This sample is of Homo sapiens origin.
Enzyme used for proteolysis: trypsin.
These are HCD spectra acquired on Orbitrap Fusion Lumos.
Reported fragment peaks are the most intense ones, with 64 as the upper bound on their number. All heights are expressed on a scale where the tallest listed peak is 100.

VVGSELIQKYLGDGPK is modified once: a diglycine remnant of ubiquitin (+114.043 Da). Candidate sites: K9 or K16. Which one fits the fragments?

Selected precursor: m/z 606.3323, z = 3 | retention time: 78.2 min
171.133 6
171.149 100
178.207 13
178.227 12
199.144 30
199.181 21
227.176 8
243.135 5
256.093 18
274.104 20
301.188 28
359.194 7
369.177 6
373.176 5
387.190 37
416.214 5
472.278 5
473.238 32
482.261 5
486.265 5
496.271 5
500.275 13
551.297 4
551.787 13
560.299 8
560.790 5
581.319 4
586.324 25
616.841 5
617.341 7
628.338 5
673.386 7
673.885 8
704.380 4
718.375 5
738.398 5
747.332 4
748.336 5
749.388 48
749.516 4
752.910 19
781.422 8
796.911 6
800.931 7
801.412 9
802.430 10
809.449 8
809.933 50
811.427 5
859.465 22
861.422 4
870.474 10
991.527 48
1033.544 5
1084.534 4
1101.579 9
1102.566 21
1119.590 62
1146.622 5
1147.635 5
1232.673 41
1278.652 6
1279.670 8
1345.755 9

K9, not K16, is consistent with y3 at 301.188, y5 at 473.238 and y7 at 749.388. The site is K9: VVGSELIQK(+114.04)YLGDGPK.

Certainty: confident
Identified fragments:
mz,ion
171.15,a2
199.14,b2
199.18,LI-CO internal
227.18,LI internal
243.14,EL internal
256.09,GSE-H2O internal
274.10,GSE internal
301.19,y3
373.18,VGSE internal
387.19,GSEL internal
416.21,y4
473.24,y5
496.27,y8 2+
551.30,y9-H2O 2+
551.79,y9-NH3 2+
560.30,y9 2+
586.32,y6
616.84,y10 2+
617.34,y10 2+ isotope
673.39,y11 2+
673.89,y11 2+ isotope
749.39,y7
781.42,y13 2+
800.93,y14-H2O 2+
801.41,y14-NH3 2+
809.45,b8-NH3
809.93,y14 2+
859.47,y15 2+
991.53,y8
1101.58,y9-H2O
1102.57,y9-NH3
1119.59,y9
1232.67,y10
1345.76,y11